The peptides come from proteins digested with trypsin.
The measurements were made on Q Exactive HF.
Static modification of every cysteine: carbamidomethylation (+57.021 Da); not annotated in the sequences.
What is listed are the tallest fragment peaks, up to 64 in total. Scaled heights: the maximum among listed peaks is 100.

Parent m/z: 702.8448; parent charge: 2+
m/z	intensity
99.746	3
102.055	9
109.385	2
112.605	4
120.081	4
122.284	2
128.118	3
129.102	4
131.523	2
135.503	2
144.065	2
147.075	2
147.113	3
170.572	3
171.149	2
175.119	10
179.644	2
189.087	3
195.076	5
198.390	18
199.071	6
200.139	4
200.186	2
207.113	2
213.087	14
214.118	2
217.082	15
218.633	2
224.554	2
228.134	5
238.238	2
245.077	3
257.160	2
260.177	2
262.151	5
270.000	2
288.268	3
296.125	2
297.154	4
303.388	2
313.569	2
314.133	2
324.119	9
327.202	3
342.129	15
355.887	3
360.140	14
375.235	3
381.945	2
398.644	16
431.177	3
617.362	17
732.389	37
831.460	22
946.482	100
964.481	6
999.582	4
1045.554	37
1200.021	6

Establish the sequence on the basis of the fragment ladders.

Precursor neutral mass is 1403.675 Da (m/z 702.8448, charge state 2+).

Take water plus a proton (19.018) as the start and read the y series from the C-terminus:
y1 175.119: +156.101 = R
y2 262.151: +87.032 = S
y3 375.235: +113.084 = L/I
y5 617.362: +242.127 = a gap (could be E + L/I, or K + N, in either order)
y6 732.389: +115.027 = D
y7 831.460: +99.071 = V
y8 946.482: +115.022 = D
y9 1045.554: +99.072 = V
MH+ minus the last y ion: 359.13 = an open gap

b series, N-terminal residue first, counted from a proton (1.007):
b1 144.065: +143.058 = T with the terminal +42.01
b3 360.140: +216.075 = a gap (could be D + T, or E + S, in either order)

Putting the steps together: [Acetyl]-T(216.075 Da)VDVD(242.127 Da)LSR. This is not a full sequence. L stands for leucine or isoleucine, which have the same mass.

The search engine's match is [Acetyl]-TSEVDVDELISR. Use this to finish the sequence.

216.075 = SE (calculated 216.075)
242.127 = EL (calculated 242.127)
Peptide mass: 1403.678 Da (calculated).

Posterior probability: 99%
Fragment annotation: 946.482 (y8), 1045.554 (y9), 732.389 (y6), 831.460 (y7), 617.362 (y5), 217.082 (internal-SE), 342.129 (b3-H2O), 360.140 (b3), 213.087 (b2-H2O), 175.119 (y1), 102.055 (Imm-E), 199.071 (internal-SE-H2O), 262.151 (y2), 189.087 (internal-SE-CO), 431.177 (internal-SEVD), 375.235 (y3), 245.077 (internal-DE), 144.065 (b1)